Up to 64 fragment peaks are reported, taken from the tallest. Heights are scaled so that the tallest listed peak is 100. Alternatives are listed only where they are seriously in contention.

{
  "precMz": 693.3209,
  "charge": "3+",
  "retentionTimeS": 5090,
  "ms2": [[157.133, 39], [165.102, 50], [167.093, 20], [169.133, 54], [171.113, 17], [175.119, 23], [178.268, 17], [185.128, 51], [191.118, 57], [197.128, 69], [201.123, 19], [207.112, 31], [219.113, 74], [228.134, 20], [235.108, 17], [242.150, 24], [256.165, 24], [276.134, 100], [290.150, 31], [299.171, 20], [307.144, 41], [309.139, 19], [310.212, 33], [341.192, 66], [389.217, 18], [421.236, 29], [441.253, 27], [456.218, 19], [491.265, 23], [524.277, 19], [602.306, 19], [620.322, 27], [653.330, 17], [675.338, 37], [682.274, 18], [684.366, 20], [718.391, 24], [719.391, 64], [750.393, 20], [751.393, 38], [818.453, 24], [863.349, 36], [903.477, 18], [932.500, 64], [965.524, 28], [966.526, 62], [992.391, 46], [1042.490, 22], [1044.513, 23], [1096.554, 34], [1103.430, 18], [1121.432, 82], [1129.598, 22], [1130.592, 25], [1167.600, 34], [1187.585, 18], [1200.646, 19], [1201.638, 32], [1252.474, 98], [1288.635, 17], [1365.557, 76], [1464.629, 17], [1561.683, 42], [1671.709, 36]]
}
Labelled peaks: 276.134 is b2+, 1252.474 is y9+, 1121.432 is y8+, 1365.557 is y10+, 341.192 is y2+, 992.391 is y7+, 1561.683 is y12+, 863.349 is y6+, 310.212 is int. PVL, 441.253 is int. PVLM, 456.218 is y3+, 1103.430 is y8-H2O+, 389.217 is b3+, 682.274 is y5-H2O+, 1464.629 is y11+
Call: FQLQPVLMEEYEDDH[Carbamidomethyl]K
How sure: moderate, 65%
Could also be: FQLQPVLMEEYEDDHK[Carbamidomethyl] (very low, 5%); anything else (very low, 30%)
These differ only in where the modification sits.

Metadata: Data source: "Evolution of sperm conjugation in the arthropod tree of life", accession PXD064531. The sample: organism: Cuerna striata; material: spermatostyles (pooled from several males); extract: SDS-PAGE gel slice, in-gel tryptic digest; fraction: gel slice 2. The proteins were cleaved with trypsin. Run on Orbitrap Fusion Lumos.